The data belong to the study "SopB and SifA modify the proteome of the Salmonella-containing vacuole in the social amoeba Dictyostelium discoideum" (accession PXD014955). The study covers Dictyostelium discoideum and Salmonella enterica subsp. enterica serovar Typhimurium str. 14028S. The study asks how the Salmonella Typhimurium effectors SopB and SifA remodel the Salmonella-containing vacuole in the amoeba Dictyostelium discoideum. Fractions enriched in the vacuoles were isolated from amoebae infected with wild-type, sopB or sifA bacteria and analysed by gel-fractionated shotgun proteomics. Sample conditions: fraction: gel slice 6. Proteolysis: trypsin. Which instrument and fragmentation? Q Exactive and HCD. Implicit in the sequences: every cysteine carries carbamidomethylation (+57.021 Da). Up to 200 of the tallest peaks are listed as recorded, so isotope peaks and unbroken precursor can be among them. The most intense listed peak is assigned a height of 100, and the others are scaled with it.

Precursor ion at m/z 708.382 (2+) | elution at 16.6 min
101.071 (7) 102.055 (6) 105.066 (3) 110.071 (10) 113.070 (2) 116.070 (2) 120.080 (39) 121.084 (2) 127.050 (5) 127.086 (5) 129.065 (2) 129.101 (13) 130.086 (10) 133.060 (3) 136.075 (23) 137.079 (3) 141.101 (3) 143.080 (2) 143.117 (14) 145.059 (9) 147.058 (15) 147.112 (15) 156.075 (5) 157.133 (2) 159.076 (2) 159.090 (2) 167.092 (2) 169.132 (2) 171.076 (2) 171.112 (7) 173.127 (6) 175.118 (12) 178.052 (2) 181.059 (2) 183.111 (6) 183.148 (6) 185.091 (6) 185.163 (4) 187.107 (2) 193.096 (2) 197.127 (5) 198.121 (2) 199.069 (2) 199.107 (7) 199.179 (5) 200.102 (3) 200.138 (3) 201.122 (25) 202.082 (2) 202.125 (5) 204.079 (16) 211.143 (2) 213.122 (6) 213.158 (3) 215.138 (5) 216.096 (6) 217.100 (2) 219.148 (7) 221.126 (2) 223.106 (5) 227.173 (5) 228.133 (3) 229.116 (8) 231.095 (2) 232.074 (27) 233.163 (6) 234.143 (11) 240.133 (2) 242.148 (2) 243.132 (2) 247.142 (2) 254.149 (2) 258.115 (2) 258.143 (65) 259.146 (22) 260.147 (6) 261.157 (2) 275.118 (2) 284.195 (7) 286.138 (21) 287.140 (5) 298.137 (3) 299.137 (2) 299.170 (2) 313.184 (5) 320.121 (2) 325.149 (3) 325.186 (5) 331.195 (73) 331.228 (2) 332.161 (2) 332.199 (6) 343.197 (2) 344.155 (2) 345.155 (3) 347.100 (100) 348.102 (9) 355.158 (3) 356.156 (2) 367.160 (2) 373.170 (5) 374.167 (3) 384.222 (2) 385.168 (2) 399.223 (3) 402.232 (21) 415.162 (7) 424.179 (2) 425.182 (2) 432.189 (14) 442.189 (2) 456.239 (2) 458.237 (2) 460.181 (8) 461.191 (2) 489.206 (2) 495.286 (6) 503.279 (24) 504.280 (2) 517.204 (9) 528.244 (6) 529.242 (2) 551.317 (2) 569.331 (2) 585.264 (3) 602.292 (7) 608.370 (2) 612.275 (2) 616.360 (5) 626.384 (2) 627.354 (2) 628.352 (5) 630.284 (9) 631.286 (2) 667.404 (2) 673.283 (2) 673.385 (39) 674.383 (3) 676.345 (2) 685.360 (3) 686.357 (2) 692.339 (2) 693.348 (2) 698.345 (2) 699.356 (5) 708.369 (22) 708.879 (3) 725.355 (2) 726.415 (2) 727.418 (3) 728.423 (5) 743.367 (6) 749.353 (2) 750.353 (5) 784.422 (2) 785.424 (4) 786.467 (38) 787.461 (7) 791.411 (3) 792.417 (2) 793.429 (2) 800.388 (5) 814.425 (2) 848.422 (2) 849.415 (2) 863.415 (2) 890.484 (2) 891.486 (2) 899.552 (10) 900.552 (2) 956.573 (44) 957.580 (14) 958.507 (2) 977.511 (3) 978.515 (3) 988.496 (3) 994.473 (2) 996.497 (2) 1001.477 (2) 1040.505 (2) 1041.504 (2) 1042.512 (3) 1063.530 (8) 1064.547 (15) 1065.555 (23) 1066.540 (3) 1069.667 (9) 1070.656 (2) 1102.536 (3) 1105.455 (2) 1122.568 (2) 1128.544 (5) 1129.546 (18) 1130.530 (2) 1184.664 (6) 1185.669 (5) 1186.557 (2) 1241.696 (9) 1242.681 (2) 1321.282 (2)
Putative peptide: [Carbamyl]-MGDLGLLGITAPSK (0.90)
PTMs: carbamylation on the N-terminus
Formula: C61H106N16O20S
Calculated monoisotopic mass: 1414.7490 Da
Explained intensity: 51%
Backbone bonds with an ion: 13 of 13
Residues the ladder does not order: none
Ions assigned: 147.112 [y_1]; 234.143 [y_2]; 331.195 [y_3]; 402.232 [y_4]; 503.279 [y_5]; 616.360 [y_6]; 673.385 [y_7]; 786.467 [y_8]; 899.552 [y_9]; 956.573 [y_10]; 1241.696 [y_13]; 232.074 [b_2]; 347.100 [b_3]; 460.181 [b_4]; 517.204 [b_5]; 630.284 [b_6]; 743.367 [b_7]; 800.388 [b_8]; 129.101 [y_1-H2O]; 130.086 [y_1-NH3]; 313.184 [y_3-H2O]; 384.222 [y_4-H2O]; 612.275 [b_6-H2O]; 725.355 [b_7-H2O]; 147.058 [a_1]; 204.079 [a_2]; 432.189 [a_4]; 489.206 [a_5]; 602.292 [a_6]; 143.117 [internal LG-CO]; 171.112 [internal LG]; 185.091 [internal PS]; 197.127 [internal IT-H2O]; 199.179 [internal LL-CO]; 201.122 [internal DL-CO]; 215.138 [internal IT]; 227.173 [internal LL]; 229.116 [internal DL]; 284.195 [internal LGL]; 286.138 [internal GDL]; 343.197 [internal GITA]; 399.223 [internal DLGL]; 202.125 [internal DL-CO 13C]; 287.140 [internal GDL 13C]; 332.199 [y_3 13C]; 348.102 [b_3 13C]; 504.280 [y_5 13C]; 631.286 [b_6 13C]; 674.383 [y_7 13C]; 900.552 [y_9 13C]; 957.580 [y_10 13C]